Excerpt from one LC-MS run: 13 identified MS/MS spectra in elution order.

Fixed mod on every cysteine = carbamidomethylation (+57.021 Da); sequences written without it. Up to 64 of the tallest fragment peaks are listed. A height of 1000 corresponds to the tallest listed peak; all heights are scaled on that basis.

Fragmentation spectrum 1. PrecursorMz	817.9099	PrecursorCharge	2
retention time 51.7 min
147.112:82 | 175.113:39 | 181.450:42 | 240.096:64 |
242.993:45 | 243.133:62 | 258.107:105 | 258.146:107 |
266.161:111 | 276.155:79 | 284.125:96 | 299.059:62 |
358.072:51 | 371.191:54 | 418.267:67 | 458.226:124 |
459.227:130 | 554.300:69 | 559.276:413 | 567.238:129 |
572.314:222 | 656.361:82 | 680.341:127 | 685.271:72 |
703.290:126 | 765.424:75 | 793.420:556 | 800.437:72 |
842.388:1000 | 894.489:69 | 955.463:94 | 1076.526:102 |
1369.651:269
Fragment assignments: 147.11 = y_1 | 243.13 = int(EL) | 258.15 = y_2-18 | 266.16 = b_2 | 276.16 = y_2 | 284.13 = int(PGE) | 559.28 = y_5 | 567.24 = int(PGEPAD) | 680.34 = b_6 | 765.42 = a_7 | 793.42 = b_7 | 842.39 = y_8 | 955.46 = y_9 | 1076.53 = b_10 | 1369.65 = y_13
Hits:
#1 HKGDELIPGEPADEK: 0.90
Molecular formula: C70H111N19O26 | Calculated monoisotopic mass: 1633.7948 Da | Measured neutral mass: 1633.805 Da

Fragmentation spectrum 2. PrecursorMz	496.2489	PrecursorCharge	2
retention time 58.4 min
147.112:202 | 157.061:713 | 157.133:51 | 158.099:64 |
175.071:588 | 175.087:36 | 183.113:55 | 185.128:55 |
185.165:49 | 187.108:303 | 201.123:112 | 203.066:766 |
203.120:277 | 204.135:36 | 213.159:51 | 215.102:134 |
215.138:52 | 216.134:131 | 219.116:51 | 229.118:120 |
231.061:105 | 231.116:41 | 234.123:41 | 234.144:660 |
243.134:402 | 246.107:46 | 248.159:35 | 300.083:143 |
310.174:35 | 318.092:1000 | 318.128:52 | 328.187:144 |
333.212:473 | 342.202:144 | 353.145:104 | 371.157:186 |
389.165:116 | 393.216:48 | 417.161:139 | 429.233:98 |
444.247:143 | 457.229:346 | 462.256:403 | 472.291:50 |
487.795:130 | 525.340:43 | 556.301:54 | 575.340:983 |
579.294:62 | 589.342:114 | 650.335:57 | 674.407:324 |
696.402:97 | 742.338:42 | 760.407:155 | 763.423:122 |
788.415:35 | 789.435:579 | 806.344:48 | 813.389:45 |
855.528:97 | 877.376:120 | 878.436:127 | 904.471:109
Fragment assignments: 147.11 = y_1 | 175.07 = a_2 | 185.17 = int(VI-28) | 187.11 = int(VS) | 201.12 = int(EV-28) | 203.07 = b_2 | 213.16 = int(VI) | 215.10 = int(DV) | 215.14 = int(IE-28) | 216.13 = y_2-18 | 229.12 = int(EV) | 231.06 = int(DD) | 234.14 = y_2 | 243.13 = int(IE) | 300.08 = b_3-18 | 318.09 = b_3 | 328.19 = int(DVI) | 333.21 = y_3 | 342.20 = int(VIE) | 389.17 = a_4 | 417.16 = b_4 | 429.23 = int(IEVS) | 444.25 = y_4-18 | 457.23 = int(DVIE) | 462.26 = y_4 | 575.34 = y_5 | 674.41 = y_6 | 789.44 = y_7
Hits:
#1 SDDVIEVSK: 0.99
Molecular formula: C41H70N10O18 | Calculated monoisotopic mass: 990.4870 Da | Measured neutral mass: 990.483 Da

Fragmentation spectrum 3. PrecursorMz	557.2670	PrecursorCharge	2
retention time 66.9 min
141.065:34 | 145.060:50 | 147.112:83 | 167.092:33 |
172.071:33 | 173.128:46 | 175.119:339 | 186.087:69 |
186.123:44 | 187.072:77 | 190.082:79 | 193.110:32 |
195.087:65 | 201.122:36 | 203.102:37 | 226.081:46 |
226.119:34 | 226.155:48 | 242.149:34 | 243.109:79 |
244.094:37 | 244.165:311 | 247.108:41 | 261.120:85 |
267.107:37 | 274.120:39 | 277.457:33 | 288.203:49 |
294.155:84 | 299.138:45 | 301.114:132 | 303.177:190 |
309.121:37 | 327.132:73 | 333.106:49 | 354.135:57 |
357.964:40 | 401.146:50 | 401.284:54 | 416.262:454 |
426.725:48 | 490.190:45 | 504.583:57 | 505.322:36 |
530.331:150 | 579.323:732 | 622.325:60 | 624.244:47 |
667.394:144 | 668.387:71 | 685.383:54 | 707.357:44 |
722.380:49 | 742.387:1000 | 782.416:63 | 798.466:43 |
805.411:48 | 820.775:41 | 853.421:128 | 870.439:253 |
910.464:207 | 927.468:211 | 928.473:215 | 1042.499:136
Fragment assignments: 175.12 = y_1 | 186.09 = int(GQ) | 187.07 = b_2 | 226.08 = b_3-18 | 242.15 = int(LQ) | 244.09 = b_3 | 299.14 = int(YY-28) | 301.11 = int(DGQ) | 303.18 = y_2 | 327.13 = int(YY) | 416.26 = y_3 | 579.32 = y_4 | 742.39 = y_5 | 853.42 = y_6-17 | 870.44 = y_6 | 927.47 = y_7 | 928.47 = y_7 isotope | 1042.50 = y_8
Hits:
#1 ADGQYYLQR: 0.90
Molecular formula: C49H72N14O16 | Calculated monoisotopic mass: 1112.5251 Da | Measured neutral mass: 1112.519 Da
Likely co-fragmented peptide: VGHMGYIQDHELIR (3+, m/z 556.62): 288.20 = y_2 | 294.16 = b_3 | 401.28 = y_3 | 530.33 = y_4 | 782.42 = y_6

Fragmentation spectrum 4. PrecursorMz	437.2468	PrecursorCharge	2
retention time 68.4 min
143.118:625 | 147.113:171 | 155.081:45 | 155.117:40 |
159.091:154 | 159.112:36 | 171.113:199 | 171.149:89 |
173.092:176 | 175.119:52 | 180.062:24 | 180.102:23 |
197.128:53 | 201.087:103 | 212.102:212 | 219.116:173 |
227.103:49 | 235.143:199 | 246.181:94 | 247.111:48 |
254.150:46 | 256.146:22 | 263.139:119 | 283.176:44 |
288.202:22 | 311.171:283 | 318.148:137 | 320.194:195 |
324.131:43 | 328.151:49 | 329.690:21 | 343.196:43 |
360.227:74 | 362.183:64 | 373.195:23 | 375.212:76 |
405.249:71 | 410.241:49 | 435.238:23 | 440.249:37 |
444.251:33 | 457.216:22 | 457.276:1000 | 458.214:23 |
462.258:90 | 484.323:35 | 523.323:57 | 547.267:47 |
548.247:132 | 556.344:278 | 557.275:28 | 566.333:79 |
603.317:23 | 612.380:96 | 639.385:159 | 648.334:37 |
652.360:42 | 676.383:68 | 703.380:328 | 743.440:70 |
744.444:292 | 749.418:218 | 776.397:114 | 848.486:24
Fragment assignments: 143.12 = a_2 | 147.11 = y_1 | 171.11 = b_2 | 197.13 = int(VP) | 212.10 = int(PN) | 219.12 = int(M[+15.9949]V-28) | 246.18 = y_2 | 247.11 = int(M[+15.9949]V) | 254.15 = b_3-64 | 311.17 = int(VPN) | 318.15 = b_3 | 343.20 = y_3-17 | 360.23 = y_3 | 405.25 = precursor-64(2+) | 410.24 = int(VPNV) | 440.25 = y_4-17 | 457.28 = y_4 | 556.34 = y_5 | 639.39 = y_6-64 | 703.38 = y_6
Hits:
#1 GLM[+15.9949]VPNVK: 0.99
Molecular formula: C38H68N10O11S | Calculated monoisotopic mass: 872.4790 Da | Measured neutral mass: 872.479 Da

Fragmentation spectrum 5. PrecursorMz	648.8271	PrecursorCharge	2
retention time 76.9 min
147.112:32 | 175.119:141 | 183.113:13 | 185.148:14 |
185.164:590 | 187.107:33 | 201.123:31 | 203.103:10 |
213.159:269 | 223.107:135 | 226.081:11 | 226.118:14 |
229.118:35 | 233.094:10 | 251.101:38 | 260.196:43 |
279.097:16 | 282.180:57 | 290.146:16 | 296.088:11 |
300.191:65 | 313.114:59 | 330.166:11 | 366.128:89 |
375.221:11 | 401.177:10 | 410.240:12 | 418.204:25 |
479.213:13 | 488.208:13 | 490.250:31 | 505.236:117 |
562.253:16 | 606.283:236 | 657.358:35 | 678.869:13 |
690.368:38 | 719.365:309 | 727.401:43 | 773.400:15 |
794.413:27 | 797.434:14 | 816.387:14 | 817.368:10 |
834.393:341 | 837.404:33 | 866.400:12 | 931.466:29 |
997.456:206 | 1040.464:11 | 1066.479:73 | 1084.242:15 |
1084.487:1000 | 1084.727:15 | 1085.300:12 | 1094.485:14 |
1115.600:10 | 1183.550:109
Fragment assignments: 175.12 = y_1 | 185.16 = a_2 | 187.11 = int(VS) | 201.12 = int(DL-28) | 213.16 = b_2 | 223.11 = int(SY-28) | 229.12 = int(DL) | 251.10 = int(SY) | 279.10 = int(YD) | 282.18 = b_3-18 | 290.15 = y_2 | 300.19 = b_3 | 330.17 = int(DLT) | 366.13 = int(SYD) | 401.18 = y_3-17 | 418.20 = y_3 | 479.21 = int(SYDL) | 488.21 = y_4-17 | 505.24 = y_4 | 606.28 = y_5 | 719.37 = y_6 | 816.39 = y_7-18 | 817.37 = y_7-17 | 834.39 = y_7 | 997.46 = y_8 | 1066.48 = y_9-18 | 1084.49 = y_9 | 1183.55 = y_10
Hits:
#1 IVSYDLTSQDR: 0.99
Molecular formula: C55H89N15O21 | Calculated monoisotopic mass: 1295.6357 Da | Measured neutral mass: 1295.640 Da

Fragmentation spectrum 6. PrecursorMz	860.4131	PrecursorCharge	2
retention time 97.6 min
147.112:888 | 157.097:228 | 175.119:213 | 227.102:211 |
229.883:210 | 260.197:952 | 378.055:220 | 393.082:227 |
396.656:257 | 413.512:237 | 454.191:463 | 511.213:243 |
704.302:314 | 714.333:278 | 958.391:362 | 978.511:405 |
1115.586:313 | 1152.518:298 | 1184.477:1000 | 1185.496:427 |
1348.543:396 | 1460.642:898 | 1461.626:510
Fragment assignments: 147.11 = y_1 | 157.10 = b_2 | 227.10 = int(EP) | 260.20 = y_2 | 958.39 = b_9 | 978.51 = y_8 | 1115.59 = y_9 | 1184.48 = b_11 | 1460.64 = b_13
Hits:
#1 GVADFDHSEPEYLIK: 0.99
Molecular formula: C78H114N18O26 | Calculated monoisotopic mass: 1718.8152 Da | Measured neutral mass: 1718.812 Da

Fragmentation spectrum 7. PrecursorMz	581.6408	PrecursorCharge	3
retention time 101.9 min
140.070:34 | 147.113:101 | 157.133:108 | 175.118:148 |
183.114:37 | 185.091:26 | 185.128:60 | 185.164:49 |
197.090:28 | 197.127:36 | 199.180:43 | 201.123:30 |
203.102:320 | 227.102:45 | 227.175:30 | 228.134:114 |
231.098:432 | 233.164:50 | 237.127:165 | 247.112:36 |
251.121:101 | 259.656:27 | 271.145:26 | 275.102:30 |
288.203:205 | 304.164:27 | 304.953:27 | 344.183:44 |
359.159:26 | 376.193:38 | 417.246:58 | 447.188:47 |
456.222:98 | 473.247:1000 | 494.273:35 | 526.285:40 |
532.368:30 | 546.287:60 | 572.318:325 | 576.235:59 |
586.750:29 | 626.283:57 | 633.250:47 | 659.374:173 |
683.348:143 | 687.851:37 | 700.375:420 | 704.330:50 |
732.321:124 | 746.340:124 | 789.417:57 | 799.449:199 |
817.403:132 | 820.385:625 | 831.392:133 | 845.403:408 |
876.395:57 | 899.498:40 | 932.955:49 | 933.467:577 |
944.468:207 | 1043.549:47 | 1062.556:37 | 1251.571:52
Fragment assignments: 175.12 = y_1 | 197.13 = int(VP) | 227.10 = int(PE) | 228.13 = int(VQ) | 237.13 = y_4(2+) | 376.19 = y_3 | 447.19 = int(PEGY) | 456.22 = y_4-17 | 473.25 = y_4 | 572.32 = y_5 | 633.25 = int(PEGYEG) | 683.35 = y_6-17 | 700.38 = y_6 | 746.34 = b_7 | 799.45 = y_7 | 845.40 = b_8 | 944.47 = b_9 | 1043.55 = b_10
Hits:
#1 IPEGYEGVVVQVPNSR: 0.99
Molecular formula: C77H123N21O25 | Calculated monoisotopic mass: 1741.8999 Da | Measured neutral mass: 1741.901 Da

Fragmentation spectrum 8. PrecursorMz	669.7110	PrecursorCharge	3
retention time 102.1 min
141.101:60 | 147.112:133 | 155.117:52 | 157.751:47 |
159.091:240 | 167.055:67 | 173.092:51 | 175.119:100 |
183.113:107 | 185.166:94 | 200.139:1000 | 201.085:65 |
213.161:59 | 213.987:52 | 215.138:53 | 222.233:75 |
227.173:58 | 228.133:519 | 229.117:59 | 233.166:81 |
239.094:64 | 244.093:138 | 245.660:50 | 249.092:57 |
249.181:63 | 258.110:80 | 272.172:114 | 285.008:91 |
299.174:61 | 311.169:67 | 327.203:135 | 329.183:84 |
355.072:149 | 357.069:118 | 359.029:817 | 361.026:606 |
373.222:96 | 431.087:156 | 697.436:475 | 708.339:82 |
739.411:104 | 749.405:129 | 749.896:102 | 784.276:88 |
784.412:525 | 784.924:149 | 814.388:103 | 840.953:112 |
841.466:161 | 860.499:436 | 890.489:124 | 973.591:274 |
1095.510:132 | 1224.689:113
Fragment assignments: 175.12 = y_1 | 185.17 = int(IV-28) | 200.14 = a_2 | 213.16 = int(IV) | 228.13 = b_2 | 299.17 = int(IAGG) | 327.20 = b_3 | 697.44 = y_7 | 784.41 = y_17(2+) | 840.95 = y_18(2+) | 860.50 = y_8 | 890.49 = y_19(2+) | 973.59 = y_9 | 1224.69 = y_12
Hits:
#1 NIVIAGGGTGGHIYPGIAIAR: 0.90
Molecular formula: C90H147N27O25 | Calculated monoisotopic mass: 2006.1061 Da | Measured neutral mass: 2006.111 Da

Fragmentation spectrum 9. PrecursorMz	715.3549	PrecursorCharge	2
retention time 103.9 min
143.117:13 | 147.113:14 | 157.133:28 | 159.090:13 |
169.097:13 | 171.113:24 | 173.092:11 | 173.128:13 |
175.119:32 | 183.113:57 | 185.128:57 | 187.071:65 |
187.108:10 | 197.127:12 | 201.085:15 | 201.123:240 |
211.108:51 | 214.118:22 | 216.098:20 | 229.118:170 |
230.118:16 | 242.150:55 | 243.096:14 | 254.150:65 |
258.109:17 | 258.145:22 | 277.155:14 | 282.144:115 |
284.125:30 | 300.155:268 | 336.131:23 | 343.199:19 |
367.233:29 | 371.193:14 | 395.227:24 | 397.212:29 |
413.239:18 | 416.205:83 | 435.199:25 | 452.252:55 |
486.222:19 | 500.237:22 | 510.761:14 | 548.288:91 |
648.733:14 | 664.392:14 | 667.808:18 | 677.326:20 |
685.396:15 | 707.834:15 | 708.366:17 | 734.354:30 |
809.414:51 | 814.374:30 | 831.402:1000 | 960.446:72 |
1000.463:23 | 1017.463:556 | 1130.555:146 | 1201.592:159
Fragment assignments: 143.12 = int(AV-28) | 157.13 = int(IA-28) | 171.11 = int(AV) | 173.09 = int(AE-28) | 175.12 = y_1 | 185.13 = int(IA) | 201.09 = int(AE) | 201.12 = a_2 | 211.11 = b_2-18 | 229.12 = b_2 | 277.16 = int(YI) | 282.14 = b_3-18 | 300.16 = b_3 | 371.19 = int(AEAV) | 416.21 = y_6(2+) | 500.24 = b_5 | 677.33 = y_5-17 | 814.37 = y_6-17 | 831.40 = y_6 | 1130.56 = y_9 | 1201.59 = y_10
Hits:
#1 DIAEAVHYINER: 0.90
Molecular formula: C62H96N18O21 | Calculated monoisotopic mass: 1428.6997 Da | Measured neutral mass: 1428.695 Da

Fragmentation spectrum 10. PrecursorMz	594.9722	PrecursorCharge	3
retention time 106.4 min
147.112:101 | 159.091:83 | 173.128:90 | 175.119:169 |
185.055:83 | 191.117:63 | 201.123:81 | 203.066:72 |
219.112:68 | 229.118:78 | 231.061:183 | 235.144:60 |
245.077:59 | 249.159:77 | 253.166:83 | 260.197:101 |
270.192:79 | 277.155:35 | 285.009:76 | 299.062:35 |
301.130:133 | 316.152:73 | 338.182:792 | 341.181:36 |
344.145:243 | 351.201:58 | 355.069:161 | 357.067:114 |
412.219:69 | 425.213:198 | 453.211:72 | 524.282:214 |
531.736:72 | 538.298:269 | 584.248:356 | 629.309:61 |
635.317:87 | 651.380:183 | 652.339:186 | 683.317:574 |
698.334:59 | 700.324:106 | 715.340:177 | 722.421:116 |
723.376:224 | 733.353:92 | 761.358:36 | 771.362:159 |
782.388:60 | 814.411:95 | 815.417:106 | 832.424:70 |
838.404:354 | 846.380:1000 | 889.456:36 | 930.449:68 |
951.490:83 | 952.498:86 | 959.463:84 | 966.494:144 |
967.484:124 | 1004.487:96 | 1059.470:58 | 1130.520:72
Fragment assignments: 175.12 = y_1 | 341.18 = int(PSGV) | 412.22 = b_5 | 425.21 = y_3 | 524.28 = y_4 | 635.32 = y_5-17 | 652.34 = y_5 | 715.34 = b_8-18 | 723.38 = y_6 | 733.35 = b_8 | 814.41 = b_9-18 | 832.42 = b_9 | 838.40 = y_7 | 951.49 = y_8 | 952.50 = y_8 isotope
Hits:
#1 APSGVYGTVIDAQVYSR: 0.98
Molecular formula: C79H123N21O26 | Calculated monoisotopic mass: 1781.8948 Da | Measured neutral mass: 1781.895 Da

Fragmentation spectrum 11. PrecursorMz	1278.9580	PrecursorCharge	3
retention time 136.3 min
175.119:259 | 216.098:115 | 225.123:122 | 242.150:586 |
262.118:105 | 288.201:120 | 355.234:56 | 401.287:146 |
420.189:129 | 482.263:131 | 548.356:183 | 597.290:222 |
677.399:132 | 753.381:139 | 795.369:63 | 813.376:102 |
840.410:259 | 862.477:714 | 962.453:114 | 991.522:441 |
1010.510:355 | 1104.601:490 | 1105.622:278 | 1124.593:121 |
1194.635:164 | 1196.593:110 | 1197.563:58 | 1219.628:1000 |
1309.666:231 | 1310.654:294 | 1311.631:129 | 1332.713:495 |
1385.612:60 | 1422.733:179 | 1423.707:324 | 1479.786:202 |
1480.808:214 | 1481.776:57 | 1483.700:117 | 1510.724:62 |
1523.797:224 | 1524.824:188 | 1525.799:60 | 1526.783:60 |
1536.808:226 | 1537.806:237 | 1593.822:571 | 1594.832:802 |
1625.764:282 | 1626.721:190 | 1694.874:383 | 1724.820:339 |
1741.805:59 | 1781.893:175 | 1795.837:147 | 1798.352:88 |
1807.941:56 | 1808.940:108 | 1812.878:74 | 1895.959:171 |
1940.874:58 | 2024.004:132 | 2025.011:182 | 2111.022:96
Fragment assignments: 175.12 = y_1 | 216.10 = int(SQ) | 225.12 = b_2-17 | 242.15 = b_2 | 262.12 = int(GGF) | 288.20 = y_2 | 355.23 = b_3 | 401.29 = y_3 | 548.36 = y_4 | 677.40 = y_5 | 813.38 = b_14(2+) | 862.48 = y_7 | 991.52 = y_8 | 1104.60 = y_9 | 1219.63 = y_10 | 1311.63 = y_24-17(2+) | 1332.71 = y_11 | 1479.79 = y_12 | 1510.72 = b_13 | 1536.81 = y_13 | 1537.81 = y_13 isotope | 1593.82 = y_14 | 1594.83 = y_14 isotope | 1625.76 = b_14 | 1694.87 = y_15 | 1724.82 = b_15 | 1781.89 = y_16 | 1895.96 = y_17 | 2024.00 = y_18 | 2025.01 = y_18 isotope | 2111.02 = y_19
Hits:
#1 LQLTMDEVEHNLSDVSQNSTGGFIDLEGQEFLIR: 0.99
Molecular formula: C165H260N44O59S | Calculated monoisotopic mass: 3833.8418 Da | Measured neutral mass: 3833.852 Da

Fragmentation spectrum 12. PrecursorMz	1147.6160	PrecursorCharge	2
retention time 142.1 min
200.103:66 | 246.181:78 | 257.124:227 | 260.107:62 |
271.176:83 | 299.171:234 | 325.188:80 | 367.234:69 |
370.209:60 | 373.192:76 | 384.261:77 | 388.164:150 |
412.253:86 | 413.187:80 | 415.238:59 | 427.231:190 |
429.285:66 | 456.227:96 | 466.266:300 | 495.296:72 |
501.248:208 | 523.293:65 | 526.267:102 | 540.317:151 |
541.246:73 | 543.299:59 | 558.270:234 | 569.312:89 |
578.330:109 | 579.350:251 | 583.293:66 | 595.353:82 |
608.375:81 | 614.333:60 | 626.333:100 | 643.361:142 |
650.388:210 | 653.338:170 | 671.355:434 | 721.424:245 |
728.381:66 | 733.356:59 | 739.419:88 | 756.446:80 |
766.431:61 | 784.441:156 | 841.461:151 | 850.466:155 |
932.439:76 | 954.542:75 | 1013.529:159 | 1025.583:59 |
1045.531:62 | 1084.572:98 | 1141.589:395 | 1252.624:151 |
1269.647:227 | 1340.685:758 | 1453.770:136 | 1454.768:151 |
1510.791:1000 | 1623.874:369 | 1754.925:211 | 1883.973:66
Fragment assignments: 200.10 = int(AQ) | 246.18 = y_2 | 257.12 = int(GAQ) | 260.11 = int(QM) | 299.17 = int(GIGA) | 370.21 = int(IGAQ) | 373.19 = int(QMI) | 384.26 = a_5 | 388.16 = int(GAQM) | 412.25 = b_5 | 415.24 = int(MIGI) | 466.27 = y_4 | 523.29 = b_6-17 | 540.32 = b_6 | 579.35 = y_5 | 643.36 = a_7 | 650.39 = y_6 | 653.34 = b_7-18 | 671.36 = b_7 | 721.42 = y_7 | 756.45 = a_8 | 766.43 = b_8-18 | 784.44 = b_8 | 841.46 = b_9 | 850.47 = y_8 | 954.54 = b_10 | 1013.53 = y_9 | 1025.58 = b_11 | 1084.57 = y_10 | 1141.59 = y_11 | 1252.62 = y_12-17 | 1269.65 = y_12 | 1340.69 = y_13 | 1453.77 = y_14 | 1454.77 = y_14 isotope | 1510.79 = y_15 | 1623.87 = y_16 | 1754.93 = y_17
Hits:
#1 IGIGAQMIGIAQGAYEAALGYVK: 0.99
Molecular formula: C104H168N26O30S | Calculated monoisotopic mass: 2293.2140 Da | Measured neutral mass: 2293.217 Da

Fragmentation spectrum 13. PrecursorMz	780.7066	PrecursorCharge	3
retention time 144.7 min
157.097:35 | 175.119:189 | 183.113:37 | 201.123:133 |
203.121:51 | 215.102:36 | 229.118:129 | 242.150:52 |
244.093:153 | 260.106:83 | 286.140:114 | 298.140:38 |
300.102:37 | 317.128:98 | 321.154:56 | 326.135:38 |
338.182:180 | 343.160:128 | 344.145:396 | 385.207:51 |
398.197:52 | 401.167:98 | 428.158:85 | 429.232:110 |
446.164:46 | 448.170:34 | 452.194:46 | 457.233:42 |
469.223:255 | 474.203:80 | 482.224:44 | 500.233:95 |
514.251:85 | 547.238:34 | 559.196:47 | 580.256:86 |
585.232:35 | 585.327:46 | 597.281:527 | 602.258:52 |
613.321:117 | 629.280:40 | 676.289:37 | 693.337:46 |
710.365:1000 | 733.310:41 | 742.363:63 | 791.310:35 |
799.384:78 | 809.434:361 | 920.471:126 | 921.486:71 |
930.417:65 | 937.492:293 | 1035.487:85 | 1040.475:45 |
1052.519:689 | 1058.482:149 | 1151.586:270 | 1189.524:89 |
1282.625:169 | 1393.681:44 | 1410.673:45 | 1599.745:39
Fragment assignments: 157.10 = int(GV) | 175.12 = y_1 | 201.12 = a_2 | 215.10 = int(VD) | 229.12 = b_2 | 242.15 = int(IQ) | 244.09 = int(DQ) | 260.11 = int(MQ) | 286.14 = int(DIG) | 317.13 = int(GMQ) | 321.15 = y_2-17 | 326.14 = b_3-18 | 338.18 = y_2 | 343.16 = int(VDQ) | 344.15 = b_3 | 385.21 = int(DIGV) | 401.17 = int(DDIG) | 429.23 = a_4 | 448.17 = int(GMQM) | 452.19 = y_3-17 | 457.23 = b_4 | 469.22 = y_3 | 474.20 = int(QMVD) | 514.25 = b_5 | 580.26 = y_4-17 | 585.33 = a_6 | 597.28 = y_4 | 613.32 = b_6 | 693.34 = y_5-17 | 710.37 = y_5 | 742.36 = b_7 | 799.38 = b_8 | 809.43 = y_6 | 920.47 = y_7-17 | 930.42 = b_9 | 937.49 = y_7 | 1035.49 = y_8-17 | 1040.48 = b_10-18 | 1052.52 = y_8 | 1058.48 = b_10 | 1151.59 = y_9 | 1189.52 = b_11 | 1282.63 = y_10
Hits:
#1 LDDIGVEGMQMVDQVIQMYR: 0.99
Molecular formula: C99H162N26O33S3 | Calculated monoisotopic mass: 2339.0960 Da | Measured neutral mass: 2339.098 Da

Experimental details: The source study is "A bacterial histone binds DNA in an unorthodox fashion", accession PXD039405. The sample: organism: Bdellovibrio bacteriovorus; material: cells; extract: whole cell extract; method: Q Exactive, HCD, 120 min gradient. The sample was digested using trypsin. Frag. method: HCD.